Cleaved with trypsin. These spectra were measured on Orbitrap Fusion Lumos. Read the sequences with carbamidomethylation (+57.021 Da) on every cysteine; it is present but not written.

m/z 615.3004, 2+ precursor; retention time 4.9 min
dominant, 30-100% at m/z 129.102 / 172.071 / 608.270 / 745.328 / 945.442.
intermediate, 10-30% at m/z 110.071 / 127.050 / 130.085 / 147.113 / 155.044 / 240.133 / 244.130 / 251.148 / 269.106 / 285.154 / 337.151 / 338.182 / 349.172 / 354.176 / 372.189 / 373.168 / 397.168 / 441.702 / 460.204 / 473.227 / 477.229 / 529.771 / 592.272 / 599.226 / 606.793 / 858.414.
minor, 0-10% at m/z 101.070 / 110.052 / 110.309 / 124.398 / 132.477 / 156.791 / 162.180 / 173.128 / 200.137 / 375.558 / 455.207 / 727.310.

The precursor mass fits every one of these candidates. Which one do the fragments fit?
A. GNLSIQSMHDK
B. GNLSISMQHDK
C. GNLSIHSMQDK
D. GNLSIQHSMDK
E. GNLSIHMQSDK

E, sequence GNLSIHMQSDK.

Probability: 0.99
Peak assignments:
101.07: Q immonium
110.07: H immonium
129.10: y1-H2O
130.09: y1-NH3
147.11: y1
155.04: b2-NH3
172.07: b2
244.13: y2-H2O
251.15: int IH
269.11: int HM
285.15: b3
338.18: int SIH
349.17: y3
354.18: b4-H2O
372.19: b4
373.17: y6++
460.20: y4-NH3
473.23: y8++
477.23: y4
529.77: y9++
606.79: parent-NH3++
608.27: y5
745.33: y6
858.41: y7
945.44: y8